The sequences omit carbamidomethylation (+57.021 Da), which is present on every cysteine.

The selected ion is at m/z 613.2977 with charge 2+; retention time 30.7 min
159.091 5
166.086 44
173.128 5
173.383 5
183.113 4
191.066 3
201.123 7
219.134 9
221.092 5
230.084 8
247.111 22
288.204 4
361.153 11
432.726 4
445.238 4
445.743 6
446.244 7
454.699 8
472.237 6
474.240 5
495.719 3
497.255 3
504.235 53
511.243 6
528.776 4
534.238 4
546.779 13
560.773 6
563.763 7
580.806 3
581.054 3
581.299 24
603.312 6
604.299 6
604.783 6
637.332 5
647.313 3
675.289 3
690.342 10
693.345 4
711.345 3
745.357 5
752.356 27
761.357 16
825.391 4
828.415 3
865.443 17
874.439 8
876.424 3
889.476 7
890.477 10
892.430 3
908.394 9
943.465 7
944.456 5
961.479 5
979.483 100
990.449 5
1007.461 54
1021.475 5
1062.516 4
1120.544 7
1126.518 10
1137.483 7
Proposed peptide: VM[Oxidation]NLDRFDLS, probability 99%
Explained intensity: 60% | Bond coverage: 8 of 9 | Protein: Catalase-peroxidase (katG, A0A0D8FQQ1) | Order not shown by the fragments: R6-F7
Ion assignments:
mz,ion
219.134,y2
637.332,y5
752.356,y6
865.443,y7
979.483,y8
1126.518,y9
563.763,y9^2
247.111,b2
361.153,b3
474.240,b4
892.430,b7
1007.461,b8
504.235,b8^2
1120.544,b9
560.773,b9^2
201.123,y2-H2O
961.479,y8-H2O
1062.516,y9-CH4SO
183.113,b2-CH4SO
943.465,b8-CH4SO
495.719,b8-NH3^2
446.244,a4
581.299,p-CH4SO^2
604.783,p-NH3^2

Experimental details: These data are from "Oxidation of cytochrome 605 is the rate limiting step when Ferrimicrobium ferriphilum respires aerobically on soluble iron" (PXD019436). The sample was sourced from Ferrimicrobium acidiphilum DSM 19497. Sample conditions: strain: DSM 19497; material: cells. Enzyme used for proteolysis: trypsin. Recorded with HCD fragmentation (instrument: Orbitrap Fusion).